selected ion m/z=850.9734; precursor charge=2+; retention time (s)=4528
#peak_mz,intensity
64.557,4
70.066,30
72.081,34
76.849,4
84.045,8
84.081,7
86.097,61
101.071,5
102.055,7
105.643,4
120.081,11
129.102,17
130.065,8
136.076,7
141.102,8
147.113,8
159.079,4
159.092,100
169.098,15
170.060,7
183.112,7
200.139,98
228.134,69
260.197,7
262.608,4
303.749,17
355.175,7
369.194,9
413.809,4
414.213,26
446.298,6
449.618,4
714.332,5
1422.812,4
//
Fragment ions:
Imm-P: 70.066
Imm-V: 72.081
Imm-E-H2O: 84.045
Imm-K-NH3: 84.081
Imm-L/I: 86.097
Imm-E: 102.055
Imm-F: 120.081
y1-H2O: 129.102
internal PA-CO: 141.102
y1: 147.113
Imm-W: 159.092
internal PA: 169.098
a2: 200.139
b2: 228.134
y2: 260.197
internal WPA: 355.175
b3: 414.213
y4: 446.298
ID: NIWPALGNEFISVIK (very likely, 90%)
Modified residues: none; Precursor error: +1.5 ppm; Share of listed intensity explained: 84%; Bond coverage: 5 of 14; Protein match: Periplasmic component/domain (HisJ) (FTRO_0080690, A0A3F3HB77); Location: 414-428; Precursor neutral mass: 1699.932 Da

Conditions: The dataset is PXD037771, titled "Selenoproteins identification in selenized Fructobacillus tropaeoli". The sample under study is from Fructobacillus tropaeoli. The study examines how the lactic acid bacterium Fructobacillus tropaeoli CRL 2034 makes selenoproteins. Cells were grown with 0 or 5 ppm selenium, and their cell-free extracts were separated by size-exclusion chromatography with selenium detection by ICP-MS. The main selenium peak was then digested and analysed by shotgun proteomics. The digestion used trypsin. Fragmentation was carried out by HCD, with Q Exactive HF as the instrument.